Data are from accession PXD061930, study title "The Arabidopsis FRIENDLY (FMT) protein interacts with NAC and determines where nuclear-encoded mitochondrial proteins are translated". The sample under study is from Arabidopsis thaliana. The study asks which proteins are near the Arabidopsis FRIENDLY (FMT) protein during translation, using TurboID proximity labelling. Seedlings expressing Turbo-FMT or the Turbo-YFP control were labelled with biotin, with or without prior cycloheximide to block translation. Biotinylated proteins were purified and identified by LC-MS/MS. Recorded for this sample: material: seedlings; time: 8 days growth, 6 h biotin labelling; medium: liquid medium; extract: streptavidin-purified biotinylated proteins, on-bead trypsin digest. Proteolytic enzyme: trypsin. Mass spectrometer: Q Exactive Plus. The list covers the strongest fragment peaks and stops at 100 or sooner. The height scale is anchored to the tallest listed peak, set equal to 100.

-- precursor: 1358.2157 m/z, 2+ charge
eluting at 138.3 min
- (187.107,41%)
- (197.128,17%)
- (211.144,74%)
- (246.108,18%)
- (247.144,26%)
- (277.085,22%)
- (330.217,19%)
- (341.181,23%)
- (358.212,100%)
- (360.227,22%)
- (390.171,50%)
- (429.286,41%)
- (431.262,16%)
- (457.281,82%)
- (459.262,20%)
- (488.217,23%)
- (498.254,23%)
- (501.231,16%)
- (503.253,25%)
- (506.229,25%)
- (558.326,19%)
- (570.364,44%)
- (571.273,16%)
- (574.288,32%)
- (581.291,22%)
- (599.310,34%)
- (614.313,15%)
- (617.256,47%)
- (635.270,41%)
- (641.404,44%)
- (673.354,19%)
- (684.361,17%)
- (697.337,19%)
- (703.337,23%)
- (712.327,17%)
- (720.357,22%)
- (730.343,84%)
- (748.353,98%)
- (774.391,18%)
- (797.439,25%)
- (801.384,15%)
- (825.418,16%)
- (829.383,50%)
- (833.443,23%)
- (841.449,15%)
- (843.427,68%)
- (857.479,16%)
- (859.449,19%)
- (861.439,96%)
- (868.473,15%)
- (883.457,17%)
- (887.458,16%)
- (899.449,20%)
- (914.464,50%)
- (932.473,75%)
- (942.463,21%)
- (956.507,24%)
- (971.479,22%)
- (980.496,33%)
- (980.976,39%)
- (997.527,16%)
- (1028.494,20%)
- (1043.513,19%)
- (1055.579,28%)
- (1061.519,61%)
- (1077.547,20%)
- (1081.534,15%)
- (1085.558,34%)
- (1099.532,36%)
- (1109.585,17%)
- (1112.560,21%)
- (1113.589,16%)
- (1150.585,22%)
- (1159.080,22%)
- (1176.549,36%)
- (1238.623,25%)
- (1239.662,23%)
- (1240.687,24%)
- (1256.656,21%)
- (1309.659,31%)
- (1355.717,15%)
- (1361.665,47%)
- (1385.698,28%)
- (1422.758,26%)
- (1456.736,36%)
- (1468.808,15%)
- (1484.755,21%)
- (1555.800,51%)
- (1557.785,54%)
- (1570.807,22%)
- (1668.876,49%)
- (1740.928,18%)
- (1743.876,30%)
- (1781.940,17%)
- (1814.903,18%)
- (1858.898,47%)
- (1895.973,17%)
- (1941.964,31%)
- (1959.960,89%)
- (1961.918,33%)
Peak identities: y2 = 187.107, PV internal = 197.128, PL internal = 211.144, b3 = 246.108, FV internal = 247.144, M(ox)E internal = 277.085, b4-H2O = 341.181, PLF internal = 358.212, LFV internal = 360.227, IM(ox)E internal = 390.171, FVIA internal = 431.262, PLFV internal = 457.281, TPLF internal = 459.262, b5-H2O = 488.217, PVSVD internal = 498.254, IM(ox)EL internal = 503.253, b5 = 506.229, PLFVI internal = 570.364, b6-CH4SO = 571.273, b6-H2O = 617.256, b6 = 635.270, PLFVIA internal = 641.404, b7-CH4SO = 684.361, a7 = 720.357, b7-H2O = 730.343, b7 = 748.353, b8-CH4SO = 797.439, a8 = 833.443, b8-H2O = 843.427, b8 = 861.439, b9-CH4SO = 868.473, b9-H2O = 914.464, b9 = 932.473, b19-H2O 2+ = 971.479, b19 2+ = 980.496, b10-CH4SO = 997.527, b10-H2O = 1043.513, b10 = 1061.519, b21 2+ = 1085.558, b22-NH3 2+ = 1150.585, b22 2+ = 1159.080, b11 = 1176.549, b24-NH3 2+ = 1256.656, b13 = 1361.665, b15 = 1557.785, b17 = 1743.876, b18 = 1858.898, b19-H2O = 1941.964, b19 = 1959.960
Sequences that fit:
- SGTIM(ox)ELLAEDGKPVSVDTPLFVIAP (confidence 99%)
PTMs: oxidation on M5; Theoretical neutral mass: 2714.4088 Da; Precursor mass error: +2.9 ppm; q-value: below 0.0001; Neutral mass: 2714.417 Da; Order taken from the database: S1-T3, I4-M5, G12-K13, P14-V15, S16-V17, P20-L21, V23-I24, A25-P26